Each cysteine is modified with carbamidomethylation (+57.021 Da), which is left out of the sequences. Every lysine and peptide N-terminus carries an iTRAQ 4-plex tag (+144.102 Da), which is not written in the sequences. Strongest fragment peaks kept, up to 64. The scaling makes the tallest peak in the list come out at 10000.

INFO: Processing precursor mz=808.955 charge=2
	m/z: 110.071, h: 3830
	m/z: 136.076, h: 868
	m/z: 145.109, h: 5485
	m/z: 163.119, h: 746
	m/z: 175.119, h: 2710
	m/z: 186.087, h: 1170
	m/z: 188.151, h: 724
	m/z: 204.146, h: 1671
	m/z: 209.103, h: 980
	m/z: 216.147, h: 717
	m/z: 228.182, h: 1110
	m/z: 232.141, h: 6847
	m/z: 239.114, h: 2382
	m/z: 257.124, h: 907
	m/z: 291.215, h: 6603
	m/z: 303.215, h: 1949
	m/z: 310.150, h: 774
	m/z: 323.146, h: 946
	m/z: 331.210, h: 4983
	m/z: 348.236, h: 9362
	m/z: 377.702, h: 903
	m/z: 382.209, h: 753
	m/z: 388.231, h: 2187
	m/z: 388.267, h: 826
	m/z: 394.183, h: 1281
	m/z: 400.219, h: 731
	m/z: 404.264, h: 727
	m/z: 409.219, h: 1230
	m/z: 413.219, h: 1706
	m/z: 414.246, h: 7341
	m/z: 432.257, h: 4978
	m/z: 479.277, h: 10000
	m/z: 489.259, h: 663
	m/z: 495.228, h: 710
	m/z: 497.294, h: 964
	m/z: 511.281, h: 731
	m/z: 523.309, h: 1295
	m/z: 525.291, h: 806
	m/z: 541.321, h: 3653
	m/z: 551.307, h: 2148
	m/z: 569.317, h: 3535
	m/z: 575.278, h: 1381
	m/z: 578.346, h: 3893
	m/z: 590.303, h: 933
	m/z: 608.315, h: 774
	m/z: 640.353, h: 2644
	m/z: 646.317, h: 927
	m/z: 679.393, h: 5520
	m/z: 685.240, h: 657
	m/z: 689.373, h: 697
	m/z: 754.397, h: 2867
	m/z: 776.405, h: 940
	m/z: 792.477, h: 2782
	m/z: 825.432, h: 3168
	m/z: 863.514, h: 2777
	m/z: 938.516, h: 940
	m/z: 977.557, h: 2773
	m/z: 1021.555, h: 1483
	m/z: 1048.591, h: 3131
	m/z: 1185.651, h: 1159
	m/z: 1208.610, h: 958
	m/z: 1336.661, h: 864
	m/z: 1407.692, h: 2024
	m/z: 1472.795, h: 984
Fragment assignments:
m/z 291.215: y1+
m/z 348.236: y2+
m/z 479.277: y3+
m/z 578.346: y4+
m/z 679.393: y5+
m/z 792.477: y6+
m/z 863.514: y7+
m/z 977.557: y8+
m/z 1048.591: y9+
m/z 1185.651: y10+
m/z 232.141: b1+
m/z 331.210: b2+
m/z 432.257: b3+
m/z 569.317: b4+
m/z 640.353: b5+
m/z 754.397: b6+
m/z 377.702: b6++
m/z 825.432: b7+
m/z 413.219: b7++
m/z 938.516: b8+
m/z 388.231: y6-NH3++
m/z 414.246: b3-H2O+
m/z 551.307: b4-H2O+
m/z 1021.555: b9-H2O+
m/z 511.281: b9-H2O++
m/z 204.146: a1+
m/z 303.215: a2+
m/z 404.264: a3+
m/z 541.321: a4+
m/z 186.087: int. AN
m/z 209.103: int. HA
m/z 239.114: int. TH
m/z 257.124: int. ANA
m/z 310.150: int. THA
m/z 323.146: int. HAN
m/z 394.183: int. HANA
m/z 400.219: int. NALT
m/z 409.219: int. VTHA
m/z 110.071: immonium H
m/z 145.109: cleaved tag
Putative IDs:
1. SVTHANALTVMGK	confident
Modified residues: only the fixed ones | Calculated mass: 1615.8959 Da | Intensity explained: 84% | Source protein: Band 3 anion transport protein (Slc4a1, P04919) | Measured neutral mass: 1615.895 Da

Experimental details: Sample from Mus musculus. Experimental condition: material: sperm; itraq mix: Cmtm4 knockout and wild type. The digest was prepared with trypsin. The data come from Q Exactive.